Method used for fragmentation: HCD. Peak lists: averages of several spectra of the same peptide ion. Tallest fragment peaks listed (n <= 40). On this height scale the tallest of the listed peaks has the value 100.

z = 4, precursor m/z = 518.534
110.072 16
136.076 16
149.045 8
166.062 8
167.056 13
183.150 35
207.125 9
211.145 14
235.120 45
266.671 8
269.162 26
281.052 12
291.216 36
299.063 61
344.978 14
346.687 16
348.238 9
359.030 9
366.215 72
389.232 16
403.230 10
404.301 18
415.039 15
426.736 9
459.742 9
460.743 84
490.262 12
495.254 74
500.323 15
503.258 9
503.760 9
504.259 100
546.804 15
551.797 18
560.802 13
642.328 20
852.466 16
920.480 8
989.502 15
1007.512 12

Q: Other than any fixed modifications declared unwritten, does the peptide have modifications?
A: Yes, it is modified: an iTRAQ 4-plex tag on the N-terminus, an iTRAQ 4-plex tag on K1 and carbamidomethylation on C3.

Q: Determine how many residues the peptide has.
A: 15 residues in total.

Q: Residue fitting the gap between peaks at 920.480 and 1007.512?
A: The residue mass of serine (S) is 87.032, which matches the gap of 87.032.

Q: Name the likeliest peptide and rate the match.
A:
1) (+144.10)-K(+144.10)DC(+57.02)IDSIVPIFEPHI (99%)

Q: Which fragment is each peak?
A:
110.072,immonium H
183.150,internal-PI-CO
207.125,internal-PH-CO
211.145,internal-PI
235.120,internal-PH
266.671,b2++
269.162,y2
346.687,b3++
366.215,y3
403.230,b4++
426.736,y7++
460.743,b5++
495.254,y4
504.259,b6++
551.797,b7-H2O++
560.802,b7++
642.328,y5
852.466,y7
920.480,b5
989.502,b6-H2O
1007.512,b6

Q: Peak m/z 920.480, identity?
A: Peak m/z 920.480 -> b5: the first 5 residues (KDCID), charge 1+.

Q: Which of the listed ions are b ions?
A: b2, b3, b4, b5, b6 and b7.

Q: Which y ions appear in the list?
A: y2, y3, y4, y5 and y7.